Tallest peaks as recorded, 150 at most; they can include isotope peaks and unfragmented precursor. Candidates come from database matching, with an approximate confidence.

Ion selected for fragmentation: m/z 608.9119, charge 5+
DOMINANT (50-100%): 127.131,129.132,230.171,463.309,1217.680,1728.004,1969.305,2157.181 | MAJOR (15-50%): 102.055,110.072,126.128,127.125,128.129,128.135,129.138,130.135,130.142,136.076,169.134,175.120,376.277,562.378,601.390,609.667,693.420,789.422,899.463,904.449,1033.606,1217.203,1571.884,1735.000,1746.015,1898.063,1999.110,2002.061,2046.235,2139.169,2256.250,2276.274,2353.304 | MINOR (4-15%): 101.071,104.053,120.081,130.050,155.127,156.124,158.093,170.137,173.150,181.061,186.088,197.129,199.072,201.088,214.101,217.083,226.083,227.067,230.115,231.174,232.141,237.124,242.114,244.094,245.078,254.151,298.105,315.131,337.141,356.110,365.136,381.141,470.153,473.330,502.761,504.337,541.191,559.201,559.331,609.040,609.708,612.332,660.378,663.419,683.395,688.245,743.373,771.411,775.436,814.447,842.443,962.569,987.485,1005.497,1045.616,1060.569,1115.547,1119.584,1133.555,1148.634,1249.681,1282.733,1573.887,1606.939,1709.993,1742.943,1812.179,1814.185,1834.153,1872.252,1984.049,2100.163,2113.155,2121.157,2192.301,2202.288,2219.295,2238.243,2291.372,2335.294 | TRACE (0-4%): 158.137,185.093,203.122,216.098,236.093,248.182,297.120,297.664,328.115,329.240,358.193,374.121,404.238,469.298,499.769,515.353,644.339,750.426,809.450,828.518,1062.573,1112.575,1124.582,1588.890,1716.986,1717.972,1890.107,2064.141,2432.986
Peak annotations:
- 175.120: y1
- 663.419: y3
- 962.569: y6
- 1033.606: y7
- 1148.634: y8
- 1249.681: y9
- 1606.939: y10
- 1735.000: y11
- 1898.063: y12
- 1999.110: y13
- 2100.163: y14
- 2157.181: y15
- 2256.250: y16
- 2353.304: y17
- 245.078: b2
- 374.121: b3
- 559.201: b5
- 688.245: b6
- 158.093: y1-17
- 515.353: y2-17
- 775.436: y4-17
- 1716.986: y11-18
- 2139.169: y15-18
- 2238.243: y16-18
- 2335.294: y17-18
- 227.067: b2-18
- 356.110: b3-18
- 470.153: b4-18
- 541.191: b5-18
- 102.055: a1
- 217.083: a2
- 254.151: internal PVG
- 297.120: internal ENA-18
- 315.131: internal ENA
- 101.071: Q immonium
- 104.053: M immonium
- 136.076: Y immonium
- 230.171: cleaved tag
- 126.128: reporter ion
- 127.125: reporter ion
- 127.131: reporter ion
- 128.129: reporter ion
- 128.135: reporter ion
- 129.132: reporter ion
- 129.138: reporter ion
- 130.135: reporter ion
- 130.142: reporter ion
- 231.174: cleaved tag 13C
Leading candidate: EDENAEPVGTTYQK[TMT6plex]TDAAVEMK[TMT6plex]R - very high, 99%
Formula: C123[13C]8H212N32[15N]2O46S
Calculated mass: 3039.5225 Da
Share of listed intensity explained: 46%
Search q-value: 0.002
Organism: Homo sapiens
Measured neutral mass: 3039.523 Da
Order not shown by the fragments: E1-D2, N4-A5, A18-E20, M21-K22

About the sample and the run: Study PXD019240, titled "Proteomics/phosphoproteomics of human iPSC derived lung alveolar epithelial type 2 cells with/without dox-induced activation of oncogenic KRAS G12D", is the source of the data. Material from Homo sapiens was analysed. Experimental condition: strain: iPSC line with NKX2-1 GFP and SFTPC tdTomato reporters; material: iPSC-derived alveolar epithelial type 2 cells; genotype: doxycycline-inducible KRAS G12D in AAVS1; extract: whole proteome; tmt mix: doxycycline vs vehicle. Enzyme used for proteolysis: trypsin. Note that the instrument was Q Exactive HF-X. Charge deconvolution was applied to those fragments whose charge was readable.